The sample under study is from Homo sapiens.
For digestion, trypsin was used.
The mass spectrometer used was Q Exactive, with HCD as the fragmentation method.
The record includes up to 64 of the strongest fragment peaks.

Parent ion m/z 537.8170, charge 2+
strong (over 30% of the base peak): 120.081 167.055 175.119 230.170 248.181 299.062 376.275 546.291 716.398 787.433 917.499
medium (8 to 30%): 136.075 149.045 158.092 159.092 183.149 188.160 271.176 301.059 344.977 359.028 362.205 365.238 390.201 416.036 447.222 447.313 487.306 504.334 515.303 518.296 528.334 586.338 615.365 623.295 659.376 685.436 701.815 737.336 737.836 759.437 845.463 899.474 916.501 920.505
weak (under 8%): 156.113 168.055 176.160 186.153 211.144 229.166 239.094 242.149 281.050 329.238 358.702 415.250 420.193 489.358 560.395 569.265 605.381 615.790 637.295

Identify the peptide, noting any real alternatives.
#1 [+229.1629]-C[+57.0215]GVLGALR, probability 0.99

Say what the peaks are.
158.092: y1-NH3
175.119: y1
230.170: tag ion
242.149: int(LGA)
271.176: y2-NH3
362.205: a1
390.201: b1
447.222: b2
518.296: a3
546.291: b3
659.376: b4
685.436: y7
716.398: b5
759.437: a6
787.433: b6

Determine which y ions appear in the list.
y1 and y7.

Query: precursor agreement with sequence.
The deviation from the calculated m/z of 537.8182 is -2.2 ppm.

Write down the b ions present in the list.
b1, b2, b3, b4, b5 and b6.